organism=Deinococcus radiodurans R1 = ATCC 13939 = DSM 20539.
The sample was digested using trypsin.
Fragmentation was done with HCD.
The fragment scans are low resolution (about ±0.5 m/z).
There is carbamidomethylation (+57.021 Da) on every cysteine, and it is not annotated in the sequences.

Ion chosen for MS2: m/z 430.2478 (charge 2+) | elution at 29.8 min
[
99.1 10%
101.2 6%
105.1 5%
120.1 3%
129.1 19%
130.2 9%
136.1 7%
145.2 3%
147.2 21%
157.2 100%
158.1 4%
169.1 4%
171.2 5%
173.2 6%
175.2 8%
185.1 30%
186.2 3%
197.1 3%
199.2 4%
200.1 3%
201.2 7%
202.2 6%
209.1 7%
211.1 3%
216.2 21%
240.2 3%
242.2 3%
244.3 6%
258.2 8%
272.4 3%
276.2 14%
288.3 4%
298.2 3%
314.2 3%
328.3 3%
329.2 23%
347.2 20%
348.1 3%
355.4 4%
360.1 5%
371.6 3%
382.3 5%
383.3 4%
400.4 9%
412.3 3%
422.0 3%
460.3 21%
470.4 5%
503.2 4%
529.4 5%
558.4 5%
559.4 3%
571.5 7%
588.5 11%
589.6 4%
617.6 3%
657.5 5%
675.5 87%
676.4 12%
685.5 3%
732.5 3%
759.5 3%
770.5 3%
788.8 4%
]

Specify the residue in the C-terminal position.
K, that is, lysine.

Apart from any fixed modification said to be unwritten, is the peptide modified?
No modification to report.

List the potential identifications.
- ALSQLAEK 0.99

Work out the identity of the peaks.
129.1 y1-H2O, 147.2 y1, 157.2 a2, 185.1 b2, 244.3 a3, 258.2 y2-H2O, 272.4 b3, 276.2 y2, 329.2 y3-H2O or y6-H2O^2, 347.2 y3, 382.3 b4-H2O, 400.4 b4, 460.3 y4, 588.5 y5, 589.6 y5 M+1, 657.5 y6-H2O, 675.5 y6, 676.4 y6 M+1, 685.5 a7, 770.5 y7-H2O

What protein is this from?
Malate dehydrogenase (mdh, Q9RXI8), residues 165 to 172.

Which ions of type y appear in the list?
y1, y2, y3, y4, y5 and y6.

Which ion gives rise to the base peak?
The ion at m/z 157.2 is a2, corresponding to the first 2 residues (AL), charge 1+, minus CO.